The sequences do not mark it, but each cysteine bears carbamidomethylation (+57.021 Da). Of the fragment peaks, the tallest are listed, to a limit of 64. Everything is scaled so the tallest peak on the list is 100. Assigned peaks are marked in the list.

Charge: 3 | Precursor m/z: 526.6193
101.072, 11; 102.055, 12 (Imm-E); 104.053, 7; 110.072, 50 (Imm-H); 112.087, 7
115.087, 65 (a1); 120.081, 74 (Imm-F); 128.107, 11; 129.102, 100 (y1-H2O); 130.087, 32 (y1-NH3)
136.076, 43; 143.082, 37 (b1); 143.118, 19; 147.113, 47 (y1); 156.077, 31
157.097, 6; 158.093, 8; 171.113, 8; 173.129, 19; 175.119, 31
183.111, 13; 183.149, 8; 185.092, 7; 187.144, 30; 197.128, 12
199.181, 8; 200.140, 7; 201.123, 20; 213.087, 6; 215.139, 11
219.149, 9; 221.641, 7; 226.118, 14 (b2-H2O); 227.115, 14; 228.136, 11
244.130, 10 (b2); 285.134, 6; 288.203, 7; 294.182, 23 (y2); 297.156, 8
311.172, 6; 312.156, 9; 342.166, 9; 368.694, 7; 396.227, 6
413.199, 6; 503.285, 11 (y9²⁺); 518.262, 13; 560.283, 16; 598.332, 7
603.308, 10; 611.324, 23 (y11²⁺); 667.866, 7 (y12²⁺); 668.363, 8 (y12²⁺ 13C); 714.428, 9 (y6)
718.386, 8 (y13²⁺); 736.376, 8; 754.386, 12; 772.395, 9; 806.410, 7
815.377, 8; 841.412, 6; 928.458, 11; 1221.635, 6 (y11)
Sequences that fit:
1. (carb)-VTLSEGPHHVALFK (0.99)
Source protein: Dynamin-like GTPase OPA1, mitochondrial (OPA1, O60313)
Protein positions: 329-342
Protein's organism: Homo sapiens
Observed mass: 1576.836 Da
Residues the ladder does not order: S4-E5, G6-H8, H9-L12

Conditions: This one is from Homo sapiens. Conditions of this sample: material: liver tissue; method: LC-MS/MS, Q Exactive HF. The protease here was trypsin. Fragmentation method: HCD.